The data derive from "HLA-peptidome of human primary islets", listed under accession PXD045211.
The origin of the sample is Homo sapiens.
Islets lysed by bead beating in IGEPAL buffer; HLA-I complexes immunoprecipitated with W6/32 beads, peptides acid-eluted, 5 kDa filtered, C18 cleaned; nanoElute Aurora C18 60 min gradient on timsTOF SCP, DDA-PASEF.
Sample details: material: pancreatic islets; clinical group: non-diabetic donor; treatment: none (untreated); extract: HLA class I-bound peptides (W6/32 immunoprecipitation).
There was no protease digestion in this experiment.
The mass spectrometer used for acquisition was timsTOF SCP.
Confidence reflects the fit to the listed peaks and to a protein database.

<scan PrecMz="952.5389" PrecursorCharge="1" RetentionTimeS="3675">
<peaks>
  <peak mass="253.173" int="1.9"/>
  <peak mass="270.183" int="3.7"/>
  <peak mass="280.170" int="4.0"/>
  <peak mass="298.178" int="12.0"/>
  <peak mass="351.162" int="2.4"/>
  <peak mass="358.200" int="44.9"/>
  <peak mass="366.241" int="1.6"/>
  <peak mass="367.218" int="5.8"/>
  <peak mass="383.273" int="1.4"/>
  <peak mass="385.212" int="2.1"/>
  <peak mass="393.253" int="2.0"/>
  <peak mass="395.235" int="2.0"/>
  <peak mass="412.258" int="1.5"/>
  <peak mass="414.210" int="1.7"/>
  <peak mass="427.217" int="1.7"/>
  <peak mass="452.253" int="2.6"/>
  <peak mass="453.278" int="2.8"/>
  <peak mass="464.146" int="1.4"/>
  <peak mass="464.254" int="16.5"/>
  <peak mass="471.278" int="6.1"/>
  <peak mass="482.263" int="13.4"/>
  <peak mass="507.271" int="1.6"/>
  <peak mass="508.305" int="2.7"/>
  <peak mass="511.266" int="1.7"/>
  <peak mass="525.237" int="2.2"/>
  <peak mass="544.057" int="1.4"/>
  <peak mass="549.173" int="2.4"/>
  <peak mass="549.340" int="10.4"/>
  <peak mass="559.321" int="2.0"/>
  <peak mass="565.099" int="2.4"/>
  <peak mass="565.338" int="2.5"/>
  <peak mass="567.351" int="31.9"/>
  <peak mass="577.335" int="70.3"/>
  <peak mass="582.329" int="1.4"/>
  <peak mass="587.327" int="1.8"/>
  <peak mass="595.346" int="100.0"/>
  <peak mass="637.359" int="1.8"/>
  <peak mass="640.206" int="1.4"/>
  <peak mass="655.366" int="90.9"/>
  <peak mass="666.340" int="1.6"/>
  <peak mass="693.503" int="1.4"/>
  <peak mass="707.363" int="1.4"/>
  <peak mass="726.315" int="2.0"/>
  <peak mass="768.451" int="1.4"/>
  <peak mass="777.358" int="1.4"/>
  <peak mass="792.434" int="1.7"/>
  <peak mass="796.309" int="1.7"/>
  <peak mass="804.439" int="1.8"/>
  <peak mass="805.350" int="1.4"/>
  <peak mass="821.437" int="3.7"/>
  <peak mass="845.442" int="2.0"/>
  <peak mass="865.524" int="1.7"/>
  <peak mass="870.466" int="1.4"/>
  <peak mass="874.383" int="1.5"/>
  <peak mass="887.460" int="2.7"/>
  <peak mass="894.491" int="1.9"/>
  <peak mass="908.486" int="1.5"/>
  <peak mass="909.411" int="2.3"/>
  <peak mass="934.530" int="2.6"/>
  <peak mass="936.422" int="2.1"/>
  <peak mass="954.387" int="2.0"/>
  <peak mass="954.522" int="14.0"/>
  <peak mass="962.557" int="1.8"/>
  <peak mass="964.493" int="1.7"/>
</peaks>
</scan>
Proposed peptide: SPIPSIPEI
Probability: 99%
Modified residues: none
Precursor error: +4.1 ppm
Taxon: Homo sapiens
Observed mass: 951.532 Da
Order taken from the database: P7-E8
Identified fragments: {"270.18": "a3", "298.18": "b3", "358.20": "y3", "395.24": "b4", "427.22": "internal SIPE", "453.28": "y4-H2O", "464.25": "b5-H2O", "471.28": "y4", "482.26": "b5", "567.35": "a6", "577.34": "b6-H2O", "595.35": "b6", "637.36": "y6-H2O", "655.37": "y6", "768.45": "y7", "821.44": "b8", "865.52": "y8", "934.53": "parent-H2O"}